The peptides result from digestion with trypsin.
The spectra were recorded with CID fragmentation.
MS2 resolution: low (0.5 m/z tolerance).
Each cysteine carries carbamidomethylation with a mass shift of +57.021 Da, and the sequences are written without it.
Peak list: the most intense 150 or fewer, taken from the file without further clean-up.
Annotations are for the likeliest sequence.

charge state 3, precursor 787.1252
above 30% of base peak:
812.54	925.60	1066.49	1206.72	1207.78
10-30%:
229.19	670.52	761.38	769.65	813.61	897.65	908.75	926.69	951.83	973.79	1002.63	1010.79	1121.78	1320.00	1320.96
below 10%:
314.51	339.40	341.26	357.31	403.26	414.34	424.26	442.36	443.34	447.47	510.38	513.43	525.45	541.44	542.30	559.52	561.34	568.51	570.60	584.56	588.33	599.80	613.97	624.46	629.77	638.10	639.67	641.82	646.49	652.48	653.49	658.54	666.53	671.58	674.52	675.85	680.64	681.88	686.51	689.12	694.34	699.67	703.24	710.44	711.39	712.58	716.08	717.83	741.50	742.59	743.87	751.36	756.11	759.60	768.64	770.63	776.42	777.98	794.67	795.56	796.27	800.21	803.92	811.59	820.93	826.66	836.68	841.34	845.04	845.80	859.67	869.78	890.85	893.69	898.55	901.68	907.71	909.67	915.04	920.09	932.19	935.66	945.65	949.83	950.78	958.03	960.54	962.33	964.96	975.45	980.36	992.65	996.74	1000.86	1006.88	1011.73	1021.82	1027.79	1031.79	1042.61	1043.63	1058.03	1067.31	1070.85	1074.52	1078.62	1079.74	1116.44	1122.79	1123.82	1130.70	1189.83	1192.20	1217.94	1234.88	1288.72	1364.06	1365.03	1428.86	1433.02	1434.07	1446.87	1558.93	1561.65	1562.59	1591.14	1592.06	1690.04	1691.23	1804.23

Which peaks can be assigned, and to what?
y2 at 229.19, y3 at 357.31, y4 at 414.34, b4 at 442.36, y5-NH3 at 525.45, y6-H2O at 652.48, y6-NH3 at 653.49, y6 at 670.52, y6 isotope at 671.58, y7 at 769.65, y7 isotope at 770.63, b7-NH3 at 795.56, b7 at 812.54, b7 isotope at 813.61, a8 at 897.65, b8-NH3 at 908.75, b8 at 925.60, b8 isotope at 926.69, b17^2 at 973.79, y9 at 996.74, b19^2 at 1066.49, b10 at 1121.78, b10 isotope at 1122.79, b11 at 1234.88, b14 at 1591.14, b15 at 1690.04, b15 isotope at 1691.23

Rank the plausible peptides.
ITNIQEILPVLEQVVQQGKPL
Conf.: firm, 99%

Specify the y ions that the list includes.
y2, y3, y4, y6, y7 and y9.

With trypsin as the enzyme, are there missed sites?
Count: 0.